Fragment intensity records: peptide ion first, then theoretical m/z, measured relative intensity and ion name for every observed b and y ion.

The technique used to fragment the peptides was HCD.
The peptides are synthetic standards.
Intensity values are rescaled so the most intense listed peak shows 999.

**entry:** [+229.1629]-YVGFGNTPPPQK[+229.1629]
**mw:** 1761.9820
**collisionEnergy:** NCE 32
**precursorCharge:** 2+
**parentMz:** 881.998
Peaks
[376.276 180] y(1)
[393.234 360] b(1)
[492.302 250] b(2)
[504.334 30] y(2)
[549.323 150] b(3)
[601.387 290] y(3)
[696.392 150] b(4)
[698.440 440] y(4)
[753.413 90] b(5)
[795.493 999] y(5)
[867.456 260] b(6)
[896.540 90] y(6)
[968.504 440] b(7)
[1010.583 30] y(7)
[1065.557 10] b(8)
[1067.605 80] y(8)
[1214.673 30] y(9)
[1271.695 100] y(10)
[1370.763 50] y(11)
[1387.721 20] b(11)
END

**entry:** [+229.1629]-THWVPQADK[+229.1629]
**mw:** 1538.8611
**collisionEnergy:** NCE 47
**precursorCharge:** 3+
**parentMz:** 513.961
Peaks
[234.642 60] b(2)^2
[327.682 70] b(3)^2
[331.218 380] b(1)
[376.276 669] y(1)
[394.229 30] y(5)^2
[468.277 999] b(2)
[491.303 200] y(2)
[525.290 90] b(7)^2
[562.340 350] y(3)
[654.356 150] b(3)
[690.398 90] y(4)
[787.451 130] y(5)
END

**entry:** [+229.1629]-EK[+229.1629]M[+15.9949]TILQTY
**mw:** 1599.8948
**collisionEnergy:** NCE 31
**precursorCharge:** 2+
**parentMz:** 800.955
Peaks
[182.081 146] y(1)
[283.129 171] y(2)
[359.213 97] b(1)
[411.187 49] y(3)
[482.781 231] b(4)^2
[524.271 12] y(4)
[539.323 573] b(5)^2
[595.865 634] b(6)^2
[659.894 999] b(7)^2
[710.418 451] b(8)^2
[716.471 61] b(2)
[863.506 24] b(3)
[964.554 73] b(4)
[1077.638 171] b(5)
[1190.722 183] b(6)
[1242.697 24] y(8)
[1318.781 49] b(7)
END

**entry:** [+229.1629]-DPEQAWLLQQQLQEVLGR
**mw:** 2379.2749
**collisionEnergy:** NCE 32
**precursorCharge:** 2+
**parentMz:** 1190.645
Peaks
[175.119 60] y(1)
[232.140 110] y(2)
[345.197 999] b(1)
[444.293 130] y(4)
[571.292 200] b(3)
[573.336 80] y(5)
[699.351 210] b(4)
[701.394 100] y(6)
[770.388 250] b(5)
[814.478 50] y(7)
[942.537 70] y(8)
[956.468 220] b(6)
[1018.550 80] y(17)^2
[1069.552 200] b(7)
[1070.595 130] y(9)
[1182.636 370] b(8)
[1198.654 180] y(10)
[1310.694 30] b(9)
[1311.738 210] y(11)
[1424.822 100] y(12)
[1610.901 70] y(13)
[1681.938 30] y(14)
END

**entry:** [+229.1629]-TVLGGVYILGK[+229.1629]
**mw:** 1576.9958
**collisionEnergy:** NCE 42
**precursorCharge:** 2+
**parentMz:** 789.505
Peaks
[331.218 999] b(1)
[376.276 270] y(1)
[430.286 759] b(2)
[433.297 629] y(2)
[543.370 330] b(3)
[546.381 440] y(3)
[600.392 190] b(4)
[657.413 450] b(5)
[659.465 170] y(4)
[756.482 380] b(6)
[822.529 150] y(5)
[919.545 310] b(7)
[921.597 40] y(6)
[978.619 40] y(7)
[1032.629 100] b(8)
[1035.640 100] y(8)
[1145.713 30] b(9)
[1148.724 40] y(9)
[1202.735 10] b(10)
[1247.792 20] y(10)
END

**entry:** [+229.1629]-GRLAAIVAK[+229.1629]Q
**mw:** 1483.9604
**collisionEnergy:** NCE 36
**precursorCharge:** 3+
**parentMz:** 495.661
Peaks
[147.076 180] y(1)
[222.150 150] b(2)^2
[278.692 30] b(3)^2
[314.211 80] b(4)^2
[349.729 310] b(5)^2
[406.271 330] b(6)^2
[443.293 40] b(2)
[455.805 340] b(7)^2
[491.324 210] b(8)^2
[504.334 490] y(2)
[575.371 999] y(3)
[599.895 60] y(9)^2
[627.414 40] b(4)
[669.953 100] b(9)^2
[674.440 699] y(4)
[698.451 230] b(5)
[787.524 180] y(5)
[811.535 260] b(6)
[858.561 90] y(6)
[910.604 180] b(7)
[929.598 70] y(7)
[981.641 200] b(8)
[1042.682 40] y(8)
END

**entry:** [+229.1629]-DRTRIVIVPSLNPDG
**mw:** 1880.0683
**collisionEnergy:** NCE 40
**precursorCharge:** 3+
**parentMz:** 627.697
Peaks
[191.066 50] y(2)
[288.119 999] y(3)
[345.197 110] b(1)
[379.727 60] b(4)^2
[402.162 30] y(4)
[436.269 40] b(5)^2
[485.803 210] b(6)^2
[501.298 20] b(2)
[542.345 460] b(7)^2
[591.880 440] b(8)^2
[640.406 100] b(9)^2
[683.922 539] b(10)^2
[740.464 190] b(11)^2
[797.486 380] b(12)^2
[1182.752 30] b(8)
END